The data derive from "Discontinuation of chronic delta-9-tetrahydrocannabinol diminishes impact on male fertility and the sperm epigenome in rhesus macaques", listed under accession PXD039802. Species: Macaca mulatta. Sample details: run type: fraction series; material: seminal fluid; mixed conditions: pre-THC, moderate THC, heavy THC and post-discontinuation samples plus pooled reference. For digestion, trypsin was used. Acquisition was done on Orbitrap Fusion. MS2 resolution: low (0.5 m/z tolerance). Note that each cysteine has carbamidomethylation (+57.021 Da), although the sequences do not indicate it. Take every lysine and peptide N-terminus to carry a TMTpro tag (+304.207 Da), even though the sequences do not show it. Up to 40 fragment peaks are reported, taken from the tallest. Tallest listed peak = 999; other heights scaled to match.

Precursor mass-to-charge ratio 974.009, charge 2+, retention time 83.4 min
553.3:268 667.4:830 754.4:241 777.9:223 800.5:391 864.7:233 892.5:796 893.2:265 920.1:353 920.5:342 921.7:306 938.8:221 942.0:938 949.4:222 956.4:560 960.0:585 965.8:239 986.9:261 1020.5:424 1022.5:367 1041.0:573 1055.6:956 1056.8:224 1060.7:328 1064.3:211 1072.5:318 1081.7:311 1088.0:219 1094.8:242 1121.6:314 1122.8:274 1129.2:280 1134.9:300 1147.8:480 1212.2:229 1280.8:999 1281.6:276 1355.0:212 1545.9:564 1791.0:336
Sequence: FTNPQPASPWDNLR
How sure: 90%
Mods: only the fixed ones; Elemental formula: C82[13C]7H132N22[15N]2O25; Monoisotopic mass: 1945.9971 Da; Explained intensity: 39%; Bond coverage: 6 of 13; Residues the ladder does not order: F1-T2, P4-Q5, P6-A7, P9-D11, N12-R14
Identified fragments: [(1280.8, "y11"), (1055.6, "y9"), (667.4, "b3"), (892.5, "b5"), (1545.9, "b11"), (1147.8, "b8"), (800.5, "y6"), (1060.7, "b7"), (553.3, "b2"), (864.7, "a5"), (1056.8, "y9 iso1")]